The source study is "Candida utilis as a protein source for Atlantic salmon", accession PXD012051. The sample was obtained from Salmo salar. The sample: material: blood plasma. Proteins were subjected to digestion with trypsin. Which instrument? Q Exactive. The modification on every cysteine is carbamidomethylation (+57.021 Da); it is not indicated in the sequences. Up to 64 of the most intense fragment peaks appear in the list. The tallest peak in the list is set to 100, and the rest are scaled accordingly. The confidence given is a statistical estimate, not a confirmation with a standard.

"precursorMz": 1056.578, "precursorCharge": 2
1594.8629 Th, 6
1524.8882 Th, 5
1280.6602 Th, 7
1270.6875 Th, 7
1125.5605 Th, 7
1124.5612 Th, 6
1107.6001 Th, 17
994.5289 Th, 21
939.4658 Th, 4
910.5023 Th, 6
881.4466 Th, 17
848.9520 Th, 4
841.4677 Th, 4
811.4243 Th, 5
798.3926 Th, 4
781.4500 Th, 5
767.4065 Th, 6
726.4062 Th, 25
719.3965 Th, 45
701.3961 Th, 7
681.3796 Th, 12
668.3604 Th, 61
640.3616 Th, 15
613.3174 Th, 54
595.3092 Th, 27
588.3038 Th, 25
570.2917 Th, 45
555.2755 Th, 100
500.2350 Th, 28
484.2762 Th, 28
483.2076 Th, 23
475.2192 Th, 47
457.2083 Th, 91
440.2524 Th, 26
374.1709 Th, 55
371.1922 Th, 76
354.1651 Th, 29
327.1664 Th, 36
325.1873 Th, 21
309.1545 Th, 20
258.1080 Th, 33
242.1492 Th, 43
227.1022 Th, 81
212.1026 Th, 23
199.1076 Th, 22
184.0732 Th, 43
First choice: IQEIEIPTQLDIPEFTIL
Match probability: 0.90
Close rivals: n/a
Formula: C98H158N20O31
Explained intensity: 57%
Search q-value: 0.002
Protein match: Apolipoprotein B-100 isoform X1 (apobb.1, A0A1S3M8X5)
Precursor neutral mass: 2111.141 Da
Fragment matches:
242.1492,b2
309.1545,internal PTQ-H2O
327.1664,internal PTQ
354.1651,b3-NH3
371.1922,b3
374.1709,internal PEF
440.2524,internal IPTQ
475.2192,internal PEFT
484.2762,b4
500.2350,internal QEIE
555.2755,internal PTQLD
588.3038,internal PEFTI
595.3092,b5-H2O
613.3174,b5
668.3604,internal PTQLDI
719.3965,y6
726.4062,b6
1280.6602,b11